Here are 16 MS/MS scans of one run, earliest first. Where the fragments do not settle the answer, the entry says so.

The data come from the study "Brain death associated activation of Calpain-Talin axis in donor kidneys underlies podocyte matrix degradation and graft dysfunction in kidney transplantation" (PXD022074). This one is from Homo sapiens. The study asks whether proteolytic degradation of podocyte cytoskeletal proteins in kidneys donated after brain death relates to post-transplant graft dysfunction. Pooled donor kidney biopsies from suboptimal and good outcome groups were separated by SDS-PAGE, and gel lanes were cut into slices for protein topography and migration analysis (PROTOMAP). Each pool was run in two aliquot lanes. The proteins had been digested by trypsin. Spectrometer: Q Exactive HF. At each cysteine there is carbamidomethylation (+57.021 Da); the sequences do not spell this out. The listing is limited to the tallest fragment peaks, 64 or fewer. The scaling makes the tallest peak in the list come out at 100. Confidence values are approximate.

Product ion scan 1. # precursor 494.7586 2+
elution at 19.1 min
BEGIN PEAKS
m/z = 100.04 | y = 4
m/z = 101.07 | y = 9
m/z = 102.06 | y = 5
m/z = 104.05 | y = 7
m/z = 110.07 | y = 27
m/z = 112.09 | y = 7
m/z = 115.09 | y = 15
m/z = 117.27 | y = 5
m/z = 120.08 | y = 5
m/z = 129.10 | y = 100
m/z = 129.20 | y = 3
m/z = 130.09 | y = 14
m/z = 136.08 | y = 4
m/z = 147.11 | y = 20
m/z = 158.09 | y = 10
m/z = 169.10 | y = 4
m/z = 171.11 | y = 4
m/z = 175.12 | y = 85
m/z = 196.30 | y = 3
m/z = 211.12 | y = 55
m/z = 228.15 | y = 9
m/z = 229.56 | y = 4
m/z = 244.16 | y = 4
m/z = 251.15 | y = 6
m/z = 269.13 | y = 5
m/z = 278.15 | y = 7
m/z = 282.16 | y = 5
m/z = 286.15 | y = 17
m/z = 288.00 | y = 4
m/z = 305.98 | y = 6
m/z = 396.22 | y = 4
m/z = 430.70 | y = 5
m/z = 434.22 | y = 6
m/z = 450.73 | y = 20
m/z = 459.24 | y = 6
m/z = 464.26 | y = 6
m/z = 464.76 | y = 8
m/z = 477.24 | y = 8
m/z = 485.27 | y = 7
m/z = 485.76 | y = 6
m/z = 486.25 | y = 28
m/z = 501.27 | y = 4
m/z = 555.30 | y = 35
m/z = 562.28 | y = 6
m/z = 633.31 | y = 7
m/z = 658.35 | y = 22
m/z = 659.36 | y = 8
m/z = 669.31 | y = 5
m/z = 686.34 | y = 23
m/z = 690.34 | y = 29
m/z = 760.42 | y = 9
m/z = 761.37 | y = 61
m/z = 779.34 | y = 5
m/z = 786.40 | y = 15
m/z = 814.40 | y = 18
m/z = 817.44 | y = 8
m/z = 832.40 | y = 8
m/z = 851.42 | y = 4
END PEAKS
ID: ARAGAQMQR (0.99)
Fragment ions: {"175.12": "y1+", "761.37": "y7+", "211.12": "b2-NH3+", "555.30": "b6+", "690.34": "y6+", "486.25": "precursor-NH3++", "686.34": "b7+", "658.35": "a7+", "450.73": "y8-NH3++", "814.40": "b8+", "286.15": "y2-NH3+", "786.40": "a8+", "158.09": "y1-NH3+", "101.07": "Imm-Q", "228.15": "b2+", "104.05": "Imm-M", "112.09": "Imm-R-NH3", "633.31": "y5+", "278.15": "b6++", "485.76": "precursor-H2O++", "562.28": "y4+", "434.22": "y3+", "459.24": "y8++", "669.31": "b7-NH3+", "282.16": "b3-NH3+"}

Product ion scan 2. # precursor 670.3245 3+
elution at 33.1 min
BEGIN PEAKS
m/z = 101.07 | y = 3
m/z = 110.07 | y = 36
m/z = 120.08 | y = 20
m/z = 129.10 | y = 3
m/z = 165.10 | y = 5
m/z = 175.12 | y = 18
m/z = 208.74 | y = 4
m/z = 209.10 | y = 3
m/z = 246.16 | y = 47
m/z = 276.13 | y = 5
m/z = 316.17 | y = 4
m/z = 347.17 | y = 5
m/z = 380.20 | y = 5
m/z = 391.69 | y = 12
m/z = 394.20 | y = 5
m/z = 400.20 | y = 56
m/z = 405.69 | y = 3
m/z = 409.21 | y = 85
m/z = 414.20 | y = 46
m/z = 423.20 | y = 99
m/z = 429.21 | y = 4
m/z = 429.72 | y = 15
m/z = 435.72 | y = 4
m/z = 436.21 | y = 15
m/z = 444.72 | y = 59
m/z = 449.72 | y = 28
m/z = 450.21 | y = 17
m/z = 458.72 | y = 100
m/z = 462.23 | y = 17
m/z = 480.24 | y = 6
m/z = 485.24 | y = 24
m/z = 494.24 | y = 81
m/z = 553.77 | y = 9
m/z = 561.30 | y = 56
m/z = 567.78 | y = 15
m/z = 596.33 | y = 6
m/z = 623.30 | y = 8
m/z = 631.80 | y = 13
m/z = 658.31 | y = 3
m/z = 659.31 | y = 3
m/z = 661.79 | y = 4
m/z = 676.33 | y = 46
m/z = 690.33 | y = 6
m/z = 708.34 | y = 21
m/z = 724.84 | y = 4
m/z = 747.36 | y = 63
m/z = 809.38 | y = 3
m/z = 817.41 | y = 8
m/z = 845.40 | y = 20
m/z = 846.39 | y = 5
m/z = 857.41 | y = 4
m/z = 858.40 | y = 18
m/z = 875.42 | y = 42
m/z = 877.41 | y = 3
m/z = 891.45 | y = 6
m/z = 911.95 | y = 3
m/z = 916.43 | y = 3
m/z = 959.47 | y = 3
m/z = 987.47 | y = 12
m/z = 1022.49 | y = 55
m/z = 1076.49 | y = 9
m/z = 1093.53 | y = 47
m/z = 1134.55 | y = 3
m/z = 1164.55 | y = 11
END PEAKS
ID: EGPPRGNHAAFQADVSEAR (0.99)
Fragment ions: {"458.72": "b9++", "423.20": "b8++", "494.24": "b10++", "747.36": "y7+", "561.30": "y5+", "1022.49": "y9+", "246.16": "y2+", "1093.53": "y10+", "414.20": "b8-H2O++", "676.33": "y6+", "875.42": "y8+", "110.07": "Imm-H", "449.72": "b9-H2O++", "485.24": "b10-H2O++", "708.34": "b7+", "845.40": "b8+", "120.08": "Imm-F", "175.12": "y1+", "858.40": "y8-NH3+", "450.21": "b9-NH3++", "462.23": "y4+", "567.78": "b11++", "631.80": "b12++", "987.47": "b10+", "1164.55": "y11+", "1076.49": "y10-NH3+", "690.33": "b7-H2O+", "347.17": "internal-AFQ", "276.13": "internal-FQ", "724.84": "b14++", "429.21": "y8-H2O++", "857.41": "y8-H2O+", "101.07": "Imm-Q", "809.38": "b16-NH3++", "959.47": "a10+", "911.95": "y17++", "209.10": "internal-HA", "1134.55": "b11+", "916.43": "b9+"}

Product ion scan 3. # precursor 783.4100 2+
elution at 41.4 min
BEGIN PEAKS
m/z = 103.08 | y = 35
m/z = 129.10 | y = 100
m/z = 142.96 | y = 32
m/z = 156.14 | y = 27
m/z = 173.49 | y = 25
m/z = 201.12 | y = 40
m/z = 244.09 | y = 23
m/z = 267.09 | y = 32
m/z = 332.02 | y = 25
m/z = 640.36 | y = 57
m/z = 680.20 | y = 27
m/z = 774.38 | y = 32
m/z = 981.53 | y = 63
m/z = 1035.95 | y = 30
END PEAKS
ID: QDLDINNITTYKK (0.90)
Fragment ions: {"129.10": "y1-H2O+", "981.53": "y8+", "640.36": "y5+", "244.09": "b2+"}

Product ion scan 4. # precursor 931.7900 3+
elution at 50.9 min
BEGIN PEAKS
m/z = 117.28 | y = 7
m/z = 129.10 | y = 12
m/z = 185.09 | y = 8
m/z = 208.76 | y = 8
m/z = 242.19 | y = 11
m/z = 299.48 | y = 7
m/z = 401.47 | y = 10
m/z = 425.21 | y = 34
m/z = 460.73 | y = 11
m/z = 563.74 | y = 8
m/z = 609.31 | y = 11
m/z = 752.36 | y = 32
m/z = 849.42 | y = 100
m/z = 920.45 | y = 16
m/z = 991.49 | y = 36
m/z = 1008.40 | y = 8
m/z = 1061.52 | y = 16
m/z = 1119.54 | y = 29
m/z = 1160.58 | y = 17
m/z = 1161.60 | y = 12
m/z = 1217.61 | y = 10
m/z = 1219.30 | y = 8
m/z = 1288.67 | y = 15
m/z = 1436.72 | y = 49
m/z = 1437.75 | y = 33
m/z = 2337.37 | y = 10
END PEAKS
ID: (ac)-SVPQIHVEEVGAEEGAGAAAPPDDHLR (0.90)
Fragment ions: {"849.42": "y7+", "991.49": "y9+", "425.21": "y7++", "752.36": "y6+", "1119.54": "y11+", "1160.58": "b10+", "1061.52": "b9+", "920.45": "y8+", "1288.67": "b12+", "609.31": "b11++", "460.73": "y8++", "1217.61": "b11+"}

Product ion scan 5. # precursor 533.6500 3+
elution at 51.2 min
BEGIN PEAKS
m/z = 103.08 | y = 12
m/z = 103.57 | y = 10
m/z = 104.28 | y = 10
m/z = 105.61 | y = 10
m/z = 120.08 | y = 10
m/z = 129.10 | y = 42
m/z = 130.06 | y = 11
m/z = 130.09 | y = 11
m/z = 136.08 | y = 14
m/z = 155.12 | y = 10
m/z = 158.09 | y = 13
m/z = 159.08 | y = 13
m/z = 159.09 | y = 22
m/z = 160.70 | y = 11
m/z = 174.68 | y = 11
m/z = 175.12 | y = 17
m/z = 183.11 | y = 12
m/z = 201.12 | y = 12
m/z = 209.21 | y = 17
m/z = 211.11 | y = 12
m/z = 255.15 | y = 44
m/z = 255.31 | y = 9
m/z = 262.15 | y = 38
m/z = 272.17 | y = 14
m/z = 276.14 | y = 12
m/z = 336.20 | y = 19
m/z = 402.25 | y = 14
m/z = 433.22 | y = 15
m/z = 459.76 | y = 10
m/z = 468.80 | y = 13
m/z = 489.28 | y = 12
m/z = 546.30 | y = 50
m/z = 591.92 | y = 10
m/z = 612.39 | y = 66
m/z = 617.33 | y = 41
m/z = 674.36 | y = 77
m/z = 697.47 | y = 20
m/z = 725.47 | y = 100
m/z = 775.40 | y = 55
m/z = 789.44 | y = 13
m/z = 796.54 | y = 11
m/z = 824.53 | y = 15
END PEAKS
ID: LRSALALVTGAGSGIGR (0.99)
Fragment ions: {"725.47": "b7+", "674.36": "y8+", "612.39": "b6+", "775.40": "y9+", "546.30": "y6+", "617.33": "y7+", "697.47": "a7+", "175.12": "y1+", "824.53": "b8+", "402.25": "y4+", "158.09": "y1-NH3+", "159.08": "internal-SA", "201.12": "internal-VT", "489.28": "y5+", "183.11": "internal-VT-H2O", "796.54": "a8+"}

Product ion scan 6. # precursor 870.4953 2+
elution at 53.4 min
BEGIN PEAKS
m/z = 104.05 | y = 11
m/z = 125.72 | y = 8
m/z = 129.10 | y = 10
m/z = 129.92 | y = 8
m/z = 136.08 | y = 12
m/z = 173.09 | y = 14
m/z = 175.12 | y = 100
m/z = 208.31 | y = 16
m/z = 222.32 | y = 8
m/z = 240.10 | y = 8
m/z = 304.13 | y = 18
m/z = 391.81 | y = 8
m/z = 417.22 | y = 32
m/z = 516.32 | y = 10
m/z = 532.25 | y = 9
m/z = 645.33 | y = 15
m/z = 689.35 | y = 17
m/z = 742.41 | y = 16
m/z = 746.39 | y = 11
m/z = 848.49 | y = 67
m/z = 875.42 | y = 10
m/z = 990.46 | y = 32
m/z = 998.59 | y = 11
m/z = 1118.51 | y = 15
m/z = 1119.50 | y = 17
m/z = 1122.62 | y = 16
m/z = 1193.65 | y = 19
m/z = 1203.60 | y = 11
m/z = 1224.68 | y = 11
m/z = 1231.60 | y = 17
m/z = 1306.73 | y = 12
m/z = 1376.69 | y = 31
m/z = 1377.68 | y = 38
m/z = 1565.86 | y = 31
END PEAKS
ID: TAMLLALQRPELVER (0.90)
Fragment ions: {"175.12": "y1+", "417.22": "b4+", "304.13": "b3+", "1122.62": "y9-NH3+", "742.41": "y6+", "173.09": "b2+", "104.05": "Imm-M", "1224.68": "b11+", "998.59": "b9+", "516.32": "y4+"}

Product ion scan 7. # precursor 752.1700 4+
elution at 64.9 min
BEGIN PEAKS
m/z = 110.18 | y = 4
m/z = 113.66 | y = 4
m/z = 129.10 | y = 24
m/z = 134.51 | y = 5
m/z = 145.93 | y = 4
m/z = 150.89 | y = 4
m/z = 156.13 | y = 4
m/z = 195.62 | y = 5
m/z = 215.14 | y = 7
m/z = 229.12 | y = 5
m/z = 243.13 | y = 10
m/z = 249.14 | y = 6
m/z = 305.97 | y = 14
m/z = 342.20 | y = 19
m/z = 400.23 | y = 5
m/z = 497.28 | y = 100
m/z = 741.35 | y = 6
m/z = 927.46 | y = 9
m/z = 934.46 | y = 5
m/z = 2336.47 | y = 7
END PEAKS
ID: DLQLLEAHALLPAGATVLADHVLFPGAPR (0.60) or IEVIKPGDLGVDLTSKLSVISVEDPPQR selected as M+1 (0.15)
The evidence is split between these peptides.
Fragment ions, assuming the first: {"497.28": "y5+", "243.13": "internal-LE", "215.14": "internal-LE-CO", "249.14": "y5++", "229.12": "b2+", "400.23": "y4+"}

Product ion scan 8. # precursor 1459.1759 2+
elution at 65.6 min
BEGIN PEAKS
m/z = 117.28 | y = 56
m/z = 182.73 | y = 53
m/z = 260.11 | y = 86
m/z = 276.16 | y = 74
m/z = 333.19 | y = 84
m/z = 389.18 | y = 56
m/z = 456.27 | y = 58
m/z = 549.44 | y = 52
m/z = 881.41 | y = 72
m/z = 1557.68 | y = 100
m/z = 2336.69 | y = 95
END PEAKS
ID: MQAQSNTIQGGMIGNFMNIYQQEGTR (0.60)
Fragment ions: {"1557.68": "y13+", "260.11": "b2+", "333.19": "y3+", "276.16": "y2+", "881.41": "y7+"}

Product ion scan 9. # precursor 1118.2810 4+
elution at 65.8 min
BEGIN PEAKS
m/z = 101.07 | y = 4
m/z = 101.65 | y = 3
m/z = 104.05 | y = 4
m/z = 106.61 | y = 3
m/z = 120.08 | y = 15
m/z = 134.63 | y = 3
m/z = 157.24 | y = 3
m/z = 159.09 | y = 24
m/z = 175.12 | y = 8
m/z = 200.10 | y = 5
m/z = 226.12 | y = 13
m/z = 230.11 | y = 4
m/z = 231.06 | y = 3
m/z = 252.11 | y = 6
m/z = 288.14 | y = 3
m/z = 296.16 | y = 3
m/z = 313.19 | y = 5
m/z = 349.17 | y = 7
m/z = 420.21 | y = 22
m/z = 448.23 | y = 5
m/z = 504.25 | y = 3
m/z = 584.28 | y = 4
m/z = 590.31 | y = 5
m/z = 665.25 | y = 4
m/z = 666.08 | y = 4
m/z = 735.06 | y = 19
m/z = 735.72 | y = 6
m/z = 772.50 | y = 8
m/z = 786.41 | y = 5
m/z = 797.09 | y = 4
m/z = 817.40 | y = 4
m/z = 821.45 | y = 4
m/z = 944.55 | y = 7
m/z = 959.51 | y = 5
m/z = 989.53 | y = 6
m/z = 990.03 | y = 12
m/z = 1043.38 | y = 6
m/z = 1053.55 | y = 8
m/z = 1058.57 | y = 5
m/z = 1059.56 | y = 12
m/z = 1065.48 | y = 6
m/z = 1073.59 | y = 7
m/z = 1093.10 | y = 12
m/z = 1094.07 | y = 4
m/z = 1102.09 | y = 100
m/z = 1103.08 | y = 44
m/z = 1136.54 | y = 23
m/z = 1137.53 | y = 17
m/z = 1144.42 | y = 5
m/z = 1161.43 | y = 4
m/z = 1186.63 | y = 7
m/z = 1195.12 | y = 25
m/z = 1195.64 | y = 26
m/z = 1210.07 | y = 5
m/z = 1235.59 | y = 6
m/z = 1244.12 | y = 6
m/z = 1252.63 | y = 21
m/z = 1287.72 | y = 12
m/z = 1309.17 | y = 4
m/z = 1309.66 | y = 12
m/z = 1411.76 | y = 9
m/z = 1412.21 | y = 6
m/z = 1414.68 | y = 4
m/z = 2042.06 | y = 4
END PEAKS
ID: QAIDDDCNQTGQMTAGFLDWPQGTFASQVTLEGDKLKVER (0.90)
Fragment ions: {"1102.09": "y20++", "1195.12": "y21++", "159.09": "Imm-W", "1252.63": "y22++", "735.06": "y20+++", "120.08": "Imm-F", "226.12": "internal-PQ", "1309.66": "y23++ isotope", "1287.72": "y11+", "990.03": "y18++ isotope", "175.12": "y1+", "772.50": "y6+", "1053.55": "y19++", "1073.59": "y9+", "944.55": "y8+", "1043.38": "b9-NH3+", "989.53": "y18++", "1244.12": "y22-NH3++", "313.19": "b3+", "1144.42": "b10-NH3+", "200.10": "b2+", "797.09": "y21+++", "230.11": "internal-QT", "1309.17": "y23++", "1161.43": "b10+", "101.07": "a1+", "104.05": "Imm-M", "231.06": "internal-DD", "296.16": "b3-NH3+"}

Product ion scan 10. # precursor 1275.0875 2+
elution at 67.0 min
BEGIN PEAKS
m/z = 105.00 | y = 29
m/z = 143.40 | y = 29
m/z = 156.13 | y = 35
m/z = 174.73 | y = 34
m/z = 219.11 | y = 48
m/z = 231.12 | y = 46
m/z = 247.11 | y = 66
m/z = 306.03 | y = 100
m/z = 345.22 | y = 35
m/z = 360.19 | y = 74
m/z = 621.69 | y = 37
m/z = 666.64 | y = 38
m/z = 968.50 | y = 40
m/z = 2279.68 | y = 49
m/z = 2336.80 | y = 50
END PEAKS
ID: M(ox)VIWGANAYVTDEDSMIYEGIR (0.60)
Fragment ions: {"360.19": "b3+", "247.11": "b2+", "219.11": "a2+", "968.50": "y8+", "345.22": "y3+"}

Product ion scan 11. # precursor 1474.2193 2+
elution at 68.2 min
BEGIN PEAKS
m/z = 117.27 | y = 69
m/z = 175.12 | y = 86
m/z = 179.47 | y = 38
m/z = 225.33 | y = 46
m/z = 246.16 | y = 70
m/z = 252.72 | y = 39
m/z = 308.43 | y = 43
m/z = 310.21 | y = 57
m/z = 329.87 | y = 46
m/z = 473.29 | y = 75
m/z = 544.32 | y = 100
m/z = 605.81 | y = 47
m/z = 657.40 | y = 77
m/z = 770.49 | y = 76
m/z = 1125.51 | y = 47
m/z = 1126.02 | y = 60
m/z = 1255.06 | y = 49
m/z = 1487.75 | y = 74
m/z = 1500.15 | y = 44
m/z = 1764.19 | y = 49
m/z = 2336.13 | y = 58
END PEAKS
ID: LLTLEQPQGDSM(ox)MTCEQAQLLANLAR (0.45) or LLTLEQPQGDSMM(ox)TCEQAQLLANLAR (0.45)
The peaks do not settle the modification site.
Fragment ions, assuming the first: {"544.32": "y5+", "175.12": "y1+", "657.40": "y6+", "770.49": "y7+", "473.29": "y4+", "1487.75": "y13+", "246.16": "y2+", "310.21": "b3-H2O+", "1125.51": "y20++"}

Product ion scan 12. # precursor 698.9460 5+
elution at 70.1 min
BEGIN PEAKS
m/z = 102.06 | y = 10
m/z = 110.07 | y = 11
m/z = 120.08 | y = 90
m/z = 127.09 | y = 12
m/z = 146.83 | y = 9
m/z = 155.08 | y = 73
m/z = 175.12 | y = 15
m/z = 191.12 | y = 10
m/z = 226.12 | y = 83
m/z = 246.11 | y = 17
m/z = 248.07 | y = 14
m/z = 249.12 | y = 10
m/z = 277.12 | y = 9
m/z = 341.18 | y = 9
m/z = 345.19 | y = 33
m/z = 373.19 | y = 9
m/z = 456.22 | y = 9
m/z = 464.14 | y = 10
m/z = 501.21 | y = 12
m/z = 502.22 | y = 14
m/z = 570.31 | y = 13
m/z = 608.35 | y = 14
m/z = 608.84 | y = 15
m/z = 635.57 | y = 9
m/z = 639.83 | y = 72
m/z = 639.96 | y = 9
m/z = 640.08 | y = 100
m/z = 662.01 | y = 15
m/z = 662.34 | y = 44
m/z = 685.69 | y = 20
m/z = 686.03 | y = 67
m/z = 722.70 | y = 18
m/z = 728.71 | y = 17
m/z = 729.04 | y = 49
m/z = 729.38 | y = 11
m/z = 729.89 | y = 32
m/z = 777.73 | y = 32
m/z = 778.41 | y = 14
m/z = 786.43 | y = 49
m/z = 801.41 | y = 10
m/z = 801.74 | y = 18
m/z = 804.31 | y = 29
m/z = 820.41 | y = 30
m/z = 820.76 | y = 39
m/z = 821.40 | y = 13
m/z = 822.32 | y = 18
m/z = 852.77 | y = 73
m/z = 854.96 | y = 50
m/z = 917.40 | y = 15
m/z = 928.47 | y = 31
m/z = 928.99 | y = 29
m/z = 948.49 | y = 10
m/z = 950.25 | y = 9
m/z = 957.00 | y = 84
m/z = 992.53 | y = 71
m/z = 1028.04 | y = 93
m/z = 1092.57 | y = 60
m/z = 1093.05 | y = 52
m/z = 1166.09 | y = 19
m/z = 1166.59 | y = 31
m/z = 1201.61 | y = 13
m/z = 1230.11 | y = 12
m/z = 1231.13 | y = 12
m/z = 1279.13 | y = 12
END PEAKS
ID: SGTICSSELPGAFEAAGFHLNEHLYNMIIRR (0.99)
Fragment ions: {"1028.04": "y17++", "120.08": "Imm-F", "957.00": "y15++", "226.12": "internal-PGA", "852.77": "y22+++", "155.08": "internal-PG", "992.53": "y16++", "1092.57": "y18++", "854.96": "y13++", "786.43": "y12++", "729.89": "y11++", "777.73": "y19+++", "928.47": "y14++", "1166.59": "y19++ isotope", "820.41": "y21+++", "804.31": "b8-H2O+", "685.69": "y17+++", "1166.09": "y19++", "801.74": "y20+++ isotope", "822.32": "b8+", "728.71": "y18+++", "246.11": "b3+", "608.84": "y9++ isotope", "917.40": "b9-H2O+", "175.12": "y1+", "662.01": "y16+++", "608.35": "y9++", "248.07": "internal-CS", "570.31": "y13+++", "1201.61": "y20++", "501.21": "b5-H2O+", "1230.11": "y21++", "127.09": "internal-PG-CO", "110.07": "Imm-H", "948.49": "y7-NH3+", "801.41": "y20+++", "102.06": "Imm-E", "464.14": "internal-CSSE", "249.12": "internal-FE-CO", "341.18": "b4-H2O+", "277.12": "internal-FE", "373.19": "internal-PGAF"}

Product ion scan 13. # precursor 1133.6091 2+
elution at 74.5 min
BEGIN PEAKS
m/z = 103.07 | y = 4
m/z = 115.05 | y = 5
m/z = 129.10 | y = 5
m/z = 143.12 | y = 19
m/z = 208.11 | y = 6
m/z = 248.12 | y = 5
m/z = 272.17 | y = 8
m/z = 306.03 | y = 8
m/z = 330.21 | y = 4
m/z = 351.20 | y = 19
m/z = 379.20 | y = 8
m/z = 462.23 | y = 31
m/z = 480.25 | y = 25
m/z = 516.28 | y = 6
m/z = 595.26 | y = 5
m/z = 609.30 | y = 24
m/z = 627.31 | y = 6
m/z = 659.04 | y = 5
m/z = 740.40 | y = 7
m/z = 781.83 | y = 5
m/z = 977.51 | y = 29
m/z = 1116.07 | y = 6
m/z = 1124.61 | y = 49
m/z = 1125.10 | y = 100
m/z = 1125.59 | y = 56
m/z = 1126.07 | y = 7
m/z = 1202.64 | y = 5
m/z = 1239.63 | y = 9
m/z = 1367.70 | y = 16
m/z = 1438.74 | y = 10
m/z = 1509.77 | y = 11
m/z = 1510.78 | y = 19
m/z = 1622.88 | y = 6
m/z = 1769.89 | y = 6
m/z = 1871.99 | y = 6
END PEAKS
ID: QPGITFIAAKFDGILGMAYPR (0.90)
Fragment ions: {"462.23": "internal-AKFD", "977.51": "y9+", "480.25": "b5-NH3+", "1510.78": "y14+ isotope", "1367.70": "y12+", "1509.77": "y14+", "1438.74": "y13+", "272.17": "y2+", "379.20": "b4-NH3+", "740.40": "b7-NH3+", "1622.88": "y15+", "627.31": "b6-NH3+", "208.11": "b2-H2O+", "516.28": "internal-PGITF"}

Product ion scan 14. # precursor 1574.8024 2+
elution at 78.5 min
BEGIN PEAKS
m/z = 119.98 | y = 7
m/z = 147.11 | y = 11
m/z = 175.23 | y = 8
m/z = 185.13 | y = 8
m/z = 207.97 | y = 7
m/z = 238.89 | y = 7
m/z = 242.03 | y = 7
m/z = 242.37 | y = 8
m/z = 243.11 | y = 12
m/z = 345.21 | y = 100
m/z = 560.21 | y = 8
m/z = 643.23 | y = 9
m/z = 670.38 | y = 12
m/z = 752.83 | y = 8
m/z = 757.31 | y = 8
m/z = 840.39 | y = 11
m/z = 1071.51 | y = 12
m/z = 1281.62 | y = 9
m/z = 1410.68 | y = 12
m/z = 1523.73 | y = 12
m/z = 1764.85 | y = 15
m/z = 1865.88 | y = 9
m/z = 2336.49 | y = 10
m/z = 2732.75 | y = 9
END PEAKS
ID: LAINQGMEVDLVTGLAIEEACYAQTIPTK (0.90)
Fragment ions: {"345.21": "y3+", "1764.85": "y16+", "1071.51": "b10+", "1410.68": "y12+", "670.38": "y6-NH3+", "1523.73": "y13+", "243.11": "internal-NQ", "840.39": "b8-NH3+", "147.11": "y1+", "1281.62": "y11+", "185.13": "b2+"}

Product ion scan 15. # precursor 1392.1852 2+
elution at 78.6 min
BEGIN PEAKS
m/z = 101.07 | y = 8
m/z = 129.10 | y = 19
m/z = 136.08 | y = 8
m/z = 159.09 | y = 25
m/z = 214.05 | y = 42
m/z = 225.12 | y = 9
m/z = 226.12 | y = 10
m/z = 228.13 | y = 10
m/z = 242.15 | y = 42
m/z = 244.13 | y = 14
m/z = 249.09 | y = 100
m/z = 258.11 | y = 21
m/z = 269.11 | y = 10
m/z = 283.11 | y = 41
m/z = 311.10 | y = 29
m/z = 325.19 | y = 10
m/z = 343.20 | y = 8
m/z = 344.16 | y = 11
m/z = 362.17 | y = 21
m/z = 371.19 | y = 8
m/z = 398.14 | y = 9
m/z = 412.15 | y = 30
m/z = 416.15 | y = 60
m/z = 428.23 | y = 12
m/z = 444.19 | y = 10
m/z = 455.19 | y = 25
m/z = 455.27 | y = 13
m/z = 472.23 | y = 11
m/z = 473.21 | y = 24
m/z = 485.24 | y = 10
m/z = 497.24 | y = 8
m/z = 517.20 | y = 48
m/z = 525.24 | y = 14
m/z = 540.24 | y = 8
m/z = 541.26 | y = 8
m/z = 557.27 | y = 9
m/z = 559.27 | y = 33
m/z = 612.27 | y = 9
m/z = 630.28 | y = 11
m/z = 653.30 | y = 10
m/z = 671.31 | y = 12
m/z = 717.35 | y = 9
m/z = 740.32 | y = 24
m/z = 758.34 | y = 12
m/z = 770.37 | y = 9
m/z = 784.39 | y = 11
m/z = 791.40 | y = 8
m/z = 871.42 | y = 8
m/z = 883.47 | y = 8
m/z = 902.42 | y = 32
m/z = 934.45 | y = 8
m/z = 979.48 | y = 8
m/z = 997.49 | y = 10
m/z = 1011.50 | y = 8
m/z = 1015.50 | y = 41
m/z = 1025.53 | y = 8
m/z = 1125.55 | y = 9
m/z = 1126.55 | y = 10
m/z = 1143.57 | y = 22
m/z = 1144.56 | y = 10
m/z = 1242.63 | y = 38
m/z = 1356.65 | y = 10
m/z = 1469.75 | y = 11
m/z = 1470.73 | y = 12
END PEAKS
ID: SLDKDGTGQIQVNIQEWLQLTM(ox)YS (0.99)
Fragment ions: {"416.15": "y3+", "517.20": "y4+", "1015.50": "b10+", "1242.63": "b12+", "559.27": "b5+", "902.42": "b9+", "412.15": "internal-TM(ox)Y", "159.09": "Imm-W", "740.32": "y6-H2O+", "1143.57": "b11+", "362.17": "internal-LTM(ox)", "525.24": "internal-LTM(ox)Y", "428.23": "internal-WLQ", "758.34": "y6+", "1469.75": "b14+", "630.28": "y5+", "344.16": "internal-LTM(ox)-H2O", "485.24": "internal-NIQE", "1356.65": "b13+", "325.19": "internal-QLT-H2O", "997.49": "b10-H2O+", "444.19": "internal-QEW", "1126.55": "b11-NH3+", "269.11": "y2+", "1125.55": "b11-H2O+", "398.14": "y3-H2O+", "717.35": "b7+", "612.27": "y5-H2O+", "557.27": "internal-IQEW", "101.07": "Imm-Q", "343.20": "internal-QLT", "541.26": "b5-H2O+", "871.42": "y7+", "371.19": "internal-IQE", "136.08": "Imm-Y"}

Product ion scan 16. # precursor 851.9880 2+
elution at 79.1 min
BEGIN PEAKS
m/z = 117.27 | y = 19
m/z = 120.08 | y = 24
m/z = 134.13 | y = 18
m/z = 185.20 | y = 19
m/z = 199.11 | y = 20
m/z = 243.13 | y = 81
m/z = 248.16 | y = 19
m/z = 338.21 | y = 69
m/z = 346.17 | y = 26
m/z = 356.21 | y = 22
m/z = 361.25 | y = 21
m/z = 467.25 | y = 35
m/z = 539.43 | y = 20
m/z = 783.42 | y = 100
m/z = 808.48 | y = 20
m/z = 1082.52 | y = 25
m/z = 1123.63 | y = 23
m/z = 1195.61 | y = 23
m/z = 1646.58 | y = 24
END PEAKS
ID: (pyro)-QLLELNLLGTYTLTK (0.90)
Fragment ions: {"783.42": "y7+", "243.13": "internal-LE", "338.21": "b3+", "467.25": "b4+", "1123.63": "y10+", "361.25": "y3+", "248.16": "y2+"}